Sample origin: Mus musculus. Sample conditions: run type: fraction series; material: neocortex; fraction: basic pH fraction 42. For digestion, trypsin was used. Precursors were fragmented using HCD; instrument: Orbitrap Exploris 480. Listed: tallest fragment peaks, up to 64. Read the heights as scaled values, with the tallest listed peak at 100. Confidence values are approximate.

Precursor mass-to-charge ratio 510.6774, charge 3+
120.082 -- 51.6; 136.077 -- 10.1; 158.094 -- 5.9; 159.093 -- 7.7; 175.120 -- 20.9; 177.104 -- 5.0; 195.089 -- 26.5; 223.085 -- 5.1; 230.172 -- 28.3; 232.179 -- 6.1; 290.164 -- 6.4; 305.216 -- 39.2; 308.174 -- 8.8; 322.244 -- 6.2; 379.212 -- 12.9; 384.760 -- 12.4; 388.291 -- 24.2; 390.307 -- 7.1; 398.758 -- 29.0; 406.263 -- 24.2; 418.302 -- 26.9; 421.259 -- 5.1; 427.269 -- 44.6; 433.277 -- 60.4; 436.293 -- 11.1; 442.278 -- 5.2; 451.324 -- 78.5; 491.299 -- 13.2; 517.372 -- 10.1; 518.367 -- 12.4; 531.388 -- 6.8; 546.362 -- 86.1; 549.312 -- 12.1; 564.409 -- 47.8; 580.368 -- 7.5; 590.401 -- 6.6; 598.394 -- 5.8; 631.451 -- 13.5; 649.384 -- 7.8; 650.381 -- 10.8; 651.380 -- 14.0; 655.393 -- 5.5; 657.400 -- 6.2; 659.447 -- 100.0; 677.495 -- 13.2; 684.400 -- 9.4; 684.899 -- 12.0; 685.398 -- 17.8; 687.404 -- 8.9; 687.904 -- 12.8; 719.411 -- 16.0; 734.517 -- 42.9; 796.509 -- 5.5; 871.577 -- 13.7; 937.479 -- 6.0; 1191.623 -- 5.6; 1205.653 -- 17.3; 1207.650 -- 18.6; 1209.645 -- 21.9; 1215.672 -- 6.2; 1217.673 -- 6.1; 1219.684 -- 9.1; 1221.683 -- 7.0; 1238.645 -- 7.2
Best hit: [TMTpro]-QLLHGILK[TMTpro]
Confidence in the match: 99%
Modifications: a TMTpro tag on the N-terminus and a TMTpro tag on K8
Formula: C59[13C]14H126N14[15N]4O16
Calculated mass: 1528.9950 Da
Share of listed intensity explained: 54%
Bonds covered: 7 of 7
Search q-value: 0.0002
Species: Mus musculus
Stretches of unproven order: none
Ions assigned:
- 195.089: internal HG
- 305.216: intact tag
- 308.174: internal LHG
- 398.758: b4^2
- 421.259: internal LLHG
- 427.269: b5^2
- 433.277: b1
- 436.293: y5^2
- 451.324: y1
- 518.367: a2
- 546.362: b2
- 564.409: y2
- 631.451: a3
- 659.447: b3
- 677.495: y3
- 734.517: y4
- 796.509: b4
- 871.577: y5